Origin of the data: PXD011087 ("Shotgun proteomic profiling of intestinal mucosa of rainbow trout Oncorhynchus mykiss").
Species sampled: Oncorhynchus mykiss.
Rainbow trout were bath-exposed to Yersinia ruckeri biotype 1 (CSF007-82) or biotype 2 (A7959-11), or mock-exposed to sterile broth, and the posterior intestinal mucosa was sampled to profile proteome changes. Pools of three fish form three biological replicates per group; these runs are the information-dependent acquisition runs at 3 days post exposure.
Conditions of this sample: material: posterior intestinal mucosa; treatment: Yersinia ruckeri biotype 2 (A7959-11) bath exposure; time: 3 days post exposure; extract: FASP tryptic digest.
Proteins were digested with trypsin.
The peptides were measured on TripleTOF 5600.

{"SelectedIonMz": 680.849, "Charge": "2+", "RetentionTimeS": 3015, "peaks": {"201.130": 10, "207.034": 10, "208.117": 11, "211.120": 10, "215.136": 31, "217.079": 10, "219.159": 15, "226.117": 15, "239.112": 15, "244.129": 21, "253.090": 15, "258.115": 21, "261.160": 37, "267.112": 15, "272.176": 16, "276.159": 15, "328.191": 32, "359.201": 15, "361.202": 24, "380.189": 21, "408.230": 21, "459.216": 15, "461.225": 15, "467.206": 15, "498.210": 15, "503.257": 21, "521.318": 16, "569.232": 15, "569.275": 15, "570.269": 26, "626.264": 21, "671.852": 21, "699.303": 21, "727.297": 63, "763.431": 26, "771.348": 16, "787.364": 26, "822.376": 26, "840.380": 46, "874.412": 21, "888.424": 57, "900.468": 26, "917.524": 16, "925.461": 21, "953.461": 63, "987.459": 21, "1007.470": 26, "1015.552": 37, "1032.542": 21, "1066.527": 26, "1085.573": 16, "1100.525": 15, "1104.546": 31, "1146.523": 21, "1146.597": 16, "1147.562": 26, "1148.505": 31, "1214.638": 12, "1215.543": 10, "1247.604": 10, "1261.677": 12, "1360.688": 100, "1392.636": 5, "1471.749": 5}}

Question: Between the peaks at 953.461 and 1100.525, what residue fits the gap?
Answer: The gap equals 147.064 and corresponds to phenylalanine (F), which has a residue mass of 147.068.

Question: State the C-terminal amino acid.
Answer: It is lysine (K).

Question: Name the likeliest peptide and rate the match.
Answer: ITMDHELIFNK
ID confidence: near certain, 99%

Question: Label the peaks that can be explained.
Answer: 215.14 [b2], 244.13 [y2-NH3], 261.16 [y2], 380.19 [int HEL], 408.23 [y3], 521.32 [y4], 671.85 [precursor-H2O 2+], 699.30 [a6], 727.30 [b6], 763.43 [y6], 822.38 [b7-H2O], 840.38 [b7], 900.47 [y7], 953.46 [b8], 1100.53 [b9], 1247.60 [y10], 1360.69 [precursor]